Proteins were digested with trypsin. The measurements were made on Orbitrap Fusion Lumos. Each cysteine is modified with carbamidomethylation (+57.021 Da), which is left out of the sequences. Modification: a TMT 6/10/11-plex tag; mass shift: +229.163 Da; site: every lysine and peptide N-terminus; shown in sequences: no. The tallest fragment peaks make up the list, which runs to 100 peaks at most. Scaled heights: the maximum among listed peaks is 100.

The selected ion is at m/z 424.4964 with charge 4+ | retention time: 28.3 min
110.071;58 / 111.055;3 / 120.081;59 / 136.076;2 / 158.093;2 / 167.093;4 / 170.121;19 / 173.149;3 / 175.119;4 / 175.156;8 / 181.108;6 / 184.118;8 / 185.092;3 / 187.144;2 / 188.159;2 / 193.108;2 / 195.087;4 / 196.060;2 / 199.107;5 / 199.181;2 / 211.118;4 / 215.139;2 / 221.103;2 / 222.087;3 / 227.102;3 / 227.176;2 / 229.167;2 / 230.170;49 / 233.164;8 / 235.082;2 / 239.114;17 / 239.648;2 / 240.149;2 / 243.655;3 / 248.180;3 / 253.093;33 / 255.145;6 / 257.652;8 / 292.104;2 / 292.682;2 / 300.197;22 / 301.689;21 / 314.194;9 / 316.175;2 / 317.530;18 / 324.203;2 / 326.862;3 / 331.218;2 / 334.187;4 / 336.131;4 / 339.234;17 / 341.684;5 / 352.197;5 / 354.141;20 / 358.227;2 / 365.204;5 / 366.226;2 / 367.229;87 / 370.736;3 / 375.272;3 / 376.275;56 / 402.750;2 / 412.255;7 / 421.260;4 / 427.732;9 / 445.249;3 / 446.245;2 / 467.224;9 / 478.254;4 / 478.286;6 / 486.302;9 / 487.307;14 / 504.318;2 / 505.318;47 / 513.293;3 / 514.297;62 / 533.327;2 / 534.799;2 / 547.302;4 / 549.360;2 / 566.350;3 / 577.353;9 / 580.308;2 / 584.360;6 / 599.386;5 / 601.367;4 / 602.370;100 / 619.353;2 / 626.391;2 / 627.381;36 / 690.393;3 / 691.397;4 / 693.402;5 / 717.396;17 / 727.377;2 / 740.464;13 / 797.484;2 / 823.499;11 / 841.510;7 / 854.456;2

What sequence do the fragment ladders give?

The 4+ precursor ion, m/z 424.4964, has neutral mass 1693.956 Da.

y series from the C-terminal end, starting value H2O + H+ (19.018):
y1 376.275: +357.257 = K(+229.16)
y2 505.318: +129.043 = E
y3 602.370: +97.052 = P
y4 717.396: +115.026 = D
y5 854.456: +137.060 = H
The gap from the last y ion to the whole peptide (MH+) is 840.51, which corresponds to an unread stretch

b ladder as read from the N-terminus, with a proton (1.007) as the base:
b1 367.229: +366.222 = H with the terminal +229.16
b2 514.297: +147.068 = F
b3 627.381: +113.084 = L/I
b4 740.464: +113.083 = L/I
b5 841.510: +101.046 = T

The match is the peptide HFIITHDPEK. Its calculated mass is 1693.956 Da. Telling L from I takes more than these masses.

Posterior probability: 99%
Assigned peaks: 110.071 (imm. H) | 120.081 (imm. F) | 184.118 (b(1)^2) | 187.144 (internal-IT-CO) | 199.107 (internal-PE-CO) | 199.181 (internal-II-CO) | 211.118 (internal-TH-CO) | 215.139 (internal-IT) | 221.103 (internal-TH-H2O) | 227.102 (internal-PE) | 227.176 (internal-II) | 230.170 (tag ion) | 239.114 (internal-TH) | 253.093 (internal-HD) | 257.652 (b(2)^2) | 292.682 (y(3)-H2O^2) | 301.689 (y(3)^2) | 314.194 (b(3)^2) | 326.862 (b(6)^3) | 334.187 (internal-ITH-H2O) | 336.131 (internal-THD-H2O) | 339.234 (a(1)) | 352.197 (internal-ITH) | 354.141 (internal-THD) | 365.204 (b(7)^3) | 367.229 (b(1)) | 370.736 (b(4)^2) | 376.275 (y(1)) | 412.255 (b(5)-H2O^2) | 421.260 (b(5)^2) | 427.732 (y(5)^2) | 467.224 (internal-ITHD) | 478.254 (y(6)^2) | 486.302 (a(2)) | 487.307 (y(2)-H2O) | 505.318 (y(2)) | 514.297 (b(2)) | 534.799 (y(7)^2) | 547.302 (b(7)^2) | 584.360 (y(3)-H2O) | 599.386 (a(3)) | 602.370 (y(3)) | 627.381 (b(3)) | 717.396 (y(4)) | 740.464 (b(4)) | 823.499 (b(5)-H2O) | 841.510 (b(5)) | 854.456 (y(5))